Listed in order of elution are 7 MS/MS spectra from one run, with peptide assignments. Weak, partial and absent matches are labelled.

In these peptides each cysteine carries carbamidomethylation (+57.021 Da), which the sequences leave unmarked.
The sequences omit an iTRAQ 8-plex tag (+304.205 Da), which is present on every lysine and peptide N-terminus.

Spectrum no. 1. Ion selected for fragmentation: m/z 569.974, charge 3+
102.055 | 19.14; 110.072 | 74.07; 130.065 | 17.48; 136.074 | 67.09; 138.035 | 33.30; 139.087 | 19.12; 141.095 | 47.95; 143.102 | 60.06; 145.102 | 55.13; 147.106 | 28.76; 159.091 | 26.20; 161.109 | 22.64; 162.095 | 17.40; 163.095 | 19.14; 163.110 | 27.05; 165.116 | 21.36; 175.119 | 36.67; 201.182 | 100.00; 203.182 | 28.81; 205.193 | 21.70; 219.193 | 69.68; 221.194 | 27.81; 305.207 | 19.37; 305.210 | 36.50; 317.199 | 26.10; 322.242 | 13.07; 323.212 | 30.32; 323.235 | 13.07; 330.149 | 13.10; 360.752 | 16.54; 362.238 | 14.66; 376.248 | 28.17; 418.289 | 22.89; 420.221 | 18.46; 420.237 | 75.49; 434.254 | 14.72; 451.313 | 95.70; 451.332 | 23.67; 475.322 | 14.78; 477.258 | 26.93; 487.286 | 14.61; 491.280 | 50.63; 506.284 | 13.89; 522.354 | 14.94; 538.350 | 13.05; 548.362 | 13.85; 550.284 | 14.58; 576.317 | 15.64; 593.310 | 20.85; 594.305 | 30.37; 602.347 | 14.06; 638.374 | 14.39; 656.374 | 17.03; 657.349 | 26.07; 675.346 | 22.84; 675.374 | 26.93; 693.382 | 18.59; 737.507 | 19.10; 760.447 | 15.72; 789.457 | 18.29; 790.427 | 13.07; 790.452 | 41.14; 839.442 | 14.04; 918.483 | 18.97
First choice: DAPSIEPVSYAPR with an M+2 precursor [secure]
Matched intensity: 21%
Order taken from the database: P3-S4, E6-V8, Y10-P12
Ions assigned: 102.06 (immonium E), 136.07 (immonium Y), 175.12 (y1), 420.24 (b1), 491.28 (b2), 506.28 (y4), 593.31 (y5), 657.35 (b4-18), 675.35 (y6-17), 675.37 (b4), 918.48 (y8)

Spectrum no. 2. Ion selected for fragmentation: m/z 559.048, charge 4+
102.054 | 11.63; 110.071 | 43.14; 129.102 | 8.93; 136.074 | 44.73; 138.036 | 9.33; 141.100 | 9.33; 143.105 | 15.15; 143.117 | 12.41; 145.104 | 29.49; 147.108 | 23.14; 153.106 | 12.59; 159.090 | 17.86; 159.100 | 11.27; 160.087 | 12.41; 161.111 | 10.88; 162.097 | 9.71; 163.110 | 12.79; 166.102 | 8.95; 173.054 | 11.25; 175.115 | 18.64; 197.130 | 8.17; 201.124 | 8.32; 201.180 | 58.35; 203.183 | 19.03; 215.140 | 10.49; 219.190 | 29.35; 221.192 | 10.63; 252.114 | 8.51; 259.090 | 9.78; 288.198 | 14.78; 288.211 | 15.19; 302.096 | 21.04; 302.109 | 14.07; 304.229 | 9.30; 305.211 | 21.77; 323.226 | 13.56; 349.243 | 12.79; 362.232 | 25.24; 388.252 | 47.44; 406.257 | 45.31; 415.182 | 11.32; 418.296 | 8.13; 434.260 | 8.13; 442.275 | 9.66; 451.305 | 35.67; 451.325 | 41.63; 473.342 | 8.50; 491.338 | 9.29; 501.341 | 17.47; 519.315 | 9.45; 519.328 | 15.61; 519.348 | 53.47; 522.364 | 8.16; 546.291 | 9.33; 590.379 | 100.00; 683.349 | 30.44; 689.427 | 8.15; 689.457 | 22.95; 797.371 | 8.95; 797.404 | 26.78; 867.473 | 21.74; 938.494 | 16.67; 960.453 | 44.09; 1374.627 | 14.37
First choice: TIAVVAN[+0.9840]GEIYNHEELR [probable]
Matched intensity: 43%
Order taken from the database: V5-A6, N7-I10
Ions assigned: 102.05 (immonium E), 110.07 (immonium H), 136.07 (immonium Y), 175.12 (y1), 288.20 (y2), 302.10 (int N[+0.9840]GE), 305.21 (tag ion), 406.26 (b1), 415.18 (int N[+0.9840]GEI), 501.34 (b2-18), 519.35 (b2), 546.29 (y4), 590.38 (b3), 683.35 (y5), 689.46 (b4), 797.40 (y6), 960.45 (y7), 1374.63 (y11)

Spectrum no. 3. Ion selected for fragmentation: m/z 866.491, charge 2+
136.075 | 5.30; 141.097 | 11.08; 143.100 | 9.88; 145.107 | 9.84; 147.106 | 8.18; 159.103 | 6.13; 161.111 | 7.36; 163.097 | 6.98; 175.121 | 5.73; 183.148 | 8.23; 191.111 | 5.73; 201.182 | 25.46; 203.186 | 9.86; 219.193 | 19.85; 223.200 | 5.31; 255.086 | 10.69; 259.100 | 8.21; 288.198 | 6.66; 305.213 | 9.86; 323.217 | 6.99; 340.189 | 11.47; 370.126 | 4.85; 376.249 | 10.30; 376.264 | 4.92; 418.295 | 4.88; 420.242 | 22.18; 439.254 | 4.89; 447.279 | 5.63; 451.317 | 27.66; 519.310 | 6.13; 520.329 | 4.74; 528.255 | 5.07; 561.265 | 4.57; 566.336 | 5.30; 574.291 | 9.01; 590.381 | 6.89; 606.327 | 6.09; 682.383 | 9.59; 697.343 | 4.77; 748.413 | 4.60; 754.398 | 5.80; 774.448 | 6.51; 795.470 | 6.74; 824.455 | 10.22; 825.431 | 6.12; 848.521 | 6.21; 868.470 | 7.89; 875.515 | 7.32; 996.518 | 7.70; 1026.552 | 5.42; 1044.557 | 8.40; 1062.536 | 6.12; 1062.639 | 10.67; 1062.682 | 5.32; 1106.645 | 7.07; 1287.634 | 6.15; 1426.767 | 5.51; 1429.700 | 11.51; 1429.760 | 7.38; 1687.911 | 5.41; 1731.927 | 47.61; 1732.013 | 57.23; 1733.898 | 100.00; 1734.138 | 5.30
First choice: DVYAAIIDDK with an M+1 precursor [favoured]
Ions assigned: 136.08 (immonium Y), 305.21 (tag ion), 420.24 (b1), 451.32 (y1), 519.31 (b2), 566.34 (y2), 682.38 (b3), 824.46 (b5)

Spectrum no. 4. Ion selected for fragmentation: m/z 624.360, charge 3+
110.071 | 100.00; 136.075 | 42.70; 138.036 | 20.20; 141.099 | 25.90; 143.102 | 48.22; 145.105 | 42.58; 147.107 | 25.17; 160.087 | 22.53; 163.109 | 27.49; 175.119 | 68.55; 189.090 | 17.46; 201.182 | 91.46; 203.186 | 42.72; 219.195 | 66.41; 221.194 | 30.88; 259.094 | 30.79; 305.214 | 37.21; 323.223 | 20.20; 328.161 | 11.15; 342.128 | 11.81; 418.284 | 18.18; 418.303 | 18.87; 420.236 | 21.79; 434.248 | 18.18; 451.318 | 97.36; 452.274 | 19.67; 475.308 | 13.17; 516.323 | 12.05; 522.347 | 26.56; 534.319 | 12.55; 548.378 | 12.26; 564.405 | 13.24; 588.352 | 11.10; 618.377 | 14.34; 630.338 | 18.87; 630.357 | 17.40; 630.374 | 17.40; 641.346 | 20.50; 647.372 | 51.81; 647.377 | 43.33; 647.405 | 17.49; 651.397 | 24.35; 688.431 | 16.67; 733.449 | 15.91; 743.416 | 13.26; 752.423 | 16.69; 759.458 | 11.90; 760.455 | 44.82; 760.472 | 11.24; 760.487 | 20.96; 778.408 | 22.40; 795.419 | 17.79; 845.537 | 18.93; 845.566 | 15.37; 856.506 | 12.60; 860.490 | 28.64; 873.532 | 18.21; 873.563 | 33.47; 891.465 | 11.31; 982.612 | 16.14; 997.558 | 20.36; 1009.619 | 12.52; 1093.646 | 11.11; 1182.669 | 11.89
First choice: RADLIHTAATILDR with an M+1 precursor [secure]
Matched intensity: 25%
Order taken from the database: R1-D3, T7-A8, A9-T10, I11-D13
Ions assigned: 110.07 (immonium H), 175.12 (y1), 305.21 (tag ion), 516.32 (y4), 630.36 (b3-17), 647.38 (b3), 760.46 (b4), 856.51 (b5-17), 860.49 (y8), 873.53 (b5), 997.56 (y9), 1093.65 (b7-18), 1182.67 (b8)

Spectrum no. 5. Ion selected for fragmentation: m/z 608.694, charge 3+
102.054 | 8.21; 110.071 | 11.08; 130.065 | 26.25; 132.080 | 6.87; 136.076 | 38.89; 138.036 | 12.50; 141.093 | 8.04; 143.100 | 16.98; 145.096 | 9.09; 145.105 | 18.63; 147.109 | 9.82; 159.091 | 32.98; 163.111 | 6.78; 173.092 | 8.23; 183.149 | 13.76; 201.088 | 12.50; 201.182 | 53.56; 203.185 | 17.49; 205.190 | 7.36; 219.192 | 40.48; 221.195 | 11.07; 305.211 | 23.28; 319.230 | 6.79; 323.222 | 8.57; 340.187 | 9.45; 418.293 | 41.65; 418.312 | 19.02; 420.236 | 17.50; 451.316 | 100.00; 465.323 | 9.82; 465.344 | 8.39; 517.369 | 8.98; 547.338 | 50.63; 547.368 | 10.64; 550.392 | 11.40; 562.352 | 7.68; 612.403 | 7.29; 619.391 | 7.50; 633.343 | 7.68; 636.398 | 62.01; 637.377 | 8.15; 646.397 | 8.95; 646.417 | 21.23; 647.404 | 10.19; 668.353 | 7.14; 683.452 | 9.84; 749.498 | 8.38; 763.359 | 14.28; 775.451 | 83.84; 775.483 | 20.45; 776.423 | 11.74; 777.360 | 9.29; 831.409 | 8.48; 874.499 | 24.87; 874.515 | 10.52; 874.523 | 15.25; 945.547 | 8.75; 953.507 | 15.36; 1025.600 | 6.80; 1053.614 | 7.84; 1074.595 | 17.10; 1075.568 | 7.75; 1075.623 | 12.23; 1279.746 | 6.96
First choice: LEVEVAELGQK with an M+1 precursor [secure]
Matched intensity: 36%
Order taken from the database: V3-E4, G9-Q10
Ions assigned: 102.05 (immonium E), 305.21 (tag ion), 418.29 (b1), 451.32 (y1), 547.34 (b2), 562.35 (y2-17), 636.40 (y3), 775.45 (b4), 874.52 (b5), 945.55 (b6), 1074.60 (b7)

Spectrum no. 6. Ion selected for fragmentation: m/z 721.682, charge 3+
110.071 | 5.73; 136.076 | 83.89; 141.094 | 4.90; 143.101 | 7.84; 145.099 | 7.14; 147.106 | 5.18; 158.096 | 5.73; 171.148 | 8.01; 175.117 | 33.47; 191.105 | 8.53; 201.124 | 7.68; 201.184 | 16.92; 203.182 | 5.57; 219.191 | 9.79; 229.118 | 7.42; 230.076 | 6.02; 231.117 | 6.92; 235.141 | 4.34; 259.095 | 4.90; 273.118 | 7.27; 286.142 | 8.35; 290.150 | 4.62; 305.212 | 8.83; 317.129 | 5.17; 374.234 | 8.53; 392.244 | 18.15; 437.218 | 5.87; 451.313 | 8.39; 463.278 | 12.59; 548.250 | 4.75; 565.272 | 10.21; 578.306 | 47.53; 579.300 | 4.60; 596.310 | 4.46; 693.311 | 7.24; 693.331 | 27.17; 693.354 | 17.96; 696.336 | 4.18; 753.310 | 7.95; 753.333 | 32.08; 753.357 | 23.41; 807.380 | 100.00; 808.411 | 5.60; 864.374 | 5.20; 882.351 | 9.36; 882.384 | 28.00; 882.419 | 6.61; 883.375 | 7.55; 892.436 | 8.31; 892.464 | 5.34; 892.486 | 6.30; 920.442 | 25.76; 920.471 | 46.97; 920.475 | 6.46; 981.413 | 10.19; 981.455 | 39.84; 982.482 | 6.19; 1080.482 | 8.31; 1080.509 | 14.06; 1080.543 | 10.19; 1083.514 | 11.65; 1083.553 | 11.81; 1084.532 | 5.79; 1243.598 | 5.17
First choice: SADN[+0.9840]NLYVVEGMQFDR [probable]
Matched intensity: 64%
Order taken from the database: G11-M12
Ions assigned: 136.08 (immonium Y), 175.12 (y1), 201.12 (int VE-28), 229.12 (int VE), 230.08 (int N[+0.9840]N), 273.12 (y2-17), 290.15 (y2), 305.21 (tag ion), 317.13 (int GMQ), 392.24 (b1), 437.22 (y3), 463.28 (b2), 548.25 (y4-17), 565.27 (y4), 578.31 (b3), 693.33 (b4), 753.33 (y6), 807.38 (b5), 864.37 (y7-18), 882.38 (y7), 892.46 (a6), 920.47 (b6), 981.46 (y8), 1080.51 (y9), 1083.51 (b7), 1243.60 (y10)

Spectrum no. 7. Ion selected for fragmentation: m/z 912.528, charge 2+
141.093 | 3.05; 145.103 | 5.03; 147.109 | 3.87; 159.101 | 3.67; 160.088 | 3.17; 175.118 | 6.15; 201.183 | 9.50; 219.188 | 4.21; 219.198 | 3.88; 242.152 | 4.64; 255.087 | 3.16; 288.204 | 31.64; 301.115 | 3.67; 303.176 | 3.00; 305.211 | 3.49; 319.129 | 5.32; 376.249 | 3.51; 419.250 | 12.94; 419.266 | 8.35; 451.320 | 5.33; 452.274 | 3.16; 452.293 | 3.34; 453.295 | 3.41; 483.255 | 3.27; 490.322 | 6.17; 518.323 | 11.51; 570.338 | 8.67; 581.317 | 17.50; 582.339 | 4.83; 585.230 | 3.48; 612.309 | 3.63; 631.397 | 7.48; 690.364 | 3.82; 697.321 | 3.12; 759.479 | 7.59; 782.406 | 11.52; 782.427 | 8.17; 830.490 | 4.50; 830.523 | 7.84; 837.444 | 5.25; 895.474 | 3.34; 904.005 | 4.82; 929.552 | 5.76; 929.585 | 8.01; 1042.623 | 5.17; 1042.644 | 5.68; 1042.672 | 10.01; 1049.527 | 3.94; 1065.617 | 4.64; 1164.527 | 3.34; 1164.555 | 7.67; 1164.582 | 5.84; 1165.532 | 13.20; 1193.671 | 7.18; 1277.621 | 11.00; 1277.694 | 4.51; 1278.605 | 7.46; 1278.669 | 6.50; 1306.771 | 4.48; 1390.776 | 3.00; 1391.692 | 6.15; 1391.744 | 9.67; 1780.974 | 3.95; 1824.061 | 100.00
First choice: NVLQAVIPNAPN[+0.9840]LR [uncertain]; alternatively NVLQAVIPN[+0.9840]APNLR [uncertain]
Ions assigned under the best match: 175.12 (y1), 288.20 (y2), 305.21 (tag ion), 419.25 (b1), 483.26 (y4-17), 490.32 (a2), 518.32 (b2), 631.40 (b3), 759.48 (b4), 782.41 (y7), 830.49 (b5), 904.01 (parent-17(2+)), 929.59 (b6), 1042.64 (b7), 1065.62 (y10), 1193.67 (y11), 1306.77 (y12), 1824.06 (parent)

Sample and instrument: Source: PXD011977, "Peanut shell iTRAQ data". Sample source (organism): Arachis hypogaea. Sample conditions: run type: fraction series; material: shell; extract: high-pH reversed-phase peptide fraction; itraq channels: mixed treatment conditions. The digest was prepared with trypsin. Spectra from TripleTOF 5600.